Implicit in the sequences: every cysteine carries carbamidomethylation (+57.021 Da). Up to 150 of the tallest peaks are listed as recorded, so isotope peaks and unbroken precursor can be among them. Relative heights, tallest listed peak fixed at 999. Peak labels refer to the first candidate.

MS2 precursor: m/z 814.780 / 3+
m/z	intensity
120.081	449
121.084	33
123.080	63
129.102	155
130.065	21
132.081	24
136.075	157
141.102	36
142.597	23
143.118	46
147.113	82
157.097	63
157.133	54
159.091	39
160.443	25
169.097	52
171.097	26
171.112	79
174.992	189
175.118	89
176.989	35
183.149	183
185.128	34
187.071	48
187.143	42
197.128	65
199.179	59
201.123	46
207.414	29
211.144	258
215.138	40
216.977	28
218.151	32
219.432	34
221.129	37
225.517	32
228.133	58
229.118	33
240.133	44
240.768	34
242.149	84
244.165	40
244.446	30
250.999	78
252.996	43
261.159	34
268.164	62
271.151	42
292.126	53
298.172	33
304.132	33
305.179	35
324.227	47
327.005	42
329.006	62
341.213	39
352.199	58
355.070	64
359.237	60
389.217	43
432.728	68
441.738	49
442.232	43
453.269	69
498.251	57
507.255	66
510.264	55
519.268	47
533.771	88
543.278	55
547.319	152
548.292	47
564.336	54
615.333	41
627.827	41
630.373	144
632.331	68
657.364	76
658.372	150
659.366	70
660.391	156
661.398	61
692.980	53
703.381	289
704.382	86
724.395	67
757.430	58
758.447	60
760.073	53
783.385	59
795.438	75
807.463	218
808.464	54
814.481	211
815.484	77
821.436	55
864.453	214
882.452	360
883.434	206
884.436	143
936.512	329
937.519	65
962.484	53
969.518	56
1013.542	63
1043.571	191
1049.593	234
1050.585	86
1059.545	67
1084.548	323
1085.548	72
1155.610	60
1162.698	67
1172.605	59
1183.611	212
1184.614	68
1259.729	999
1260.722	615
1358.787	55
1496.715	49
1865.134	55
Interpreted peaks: 175.12 is y(1), 359.24 is y(3), 547.32 is y(5), 660.39 is y(6), 807.46 is y(7), 936.51 is y(8), 1049.59 is y(9), 1162.70 is y(10), 1259.73 is y(11), 630.37 is y(11)^2, 1358.79 is y(12), 215.14 is b(2), 352.20 is b(3), 724.40 is b(7), 795.44 is b(8), 882.45 is b(9), 441.74 is b(9)^2, 507.26 is b(10)^2, 1084.55 is b(11), 1183.61 is b(12), 197.13 is b(2)-18, 389.22 is b(8)-18^2, 864.45 is b(9)-18, 432.73 is b(9)-18^2, 498.25 is b(10)-18^2, 533.77 is b(11)-18^2, 187.14 is a(2), 1155.61 is a(12), 143.12 is internal AV-28, 157.13 is internal LA-28, 171.11 is internal AV, 183.15 is internal PL-28, 185.13 is internal LA, 201.12 is internal IS, 211.14 is internal PL, 261.16 is internal FL, 268.16 is internal AVP, 324.23 is internal PLL, 453.27 is internal PLLE, 120.08 is immonium F, 121.08 is immonium F 13C, 661.40 is y(6) 13C, 808.46 is y(7) 13C, 937.52 is y(8) 13C, 1085.55 is b(11) 13C, 1184.61 is b(12) 13C, 1260.72 is y(11) 13C
Possible sequences:
1) LTHISATASMAVPLLEFLSTLAR, probability 0.99
Modifications: none
Theoretical neutral mass: 2441.3352 Da
Explained intensity: 58%
Backbone bonds with an ion: 16 of 22

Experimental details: Sample from Homo sapiens. Recorded for this sample: run type: fraction series; strain: HEK293; material: cells; dose: 1 mg peptide; fraction: 04. Protease: trypsin. Fragmentation = HCD.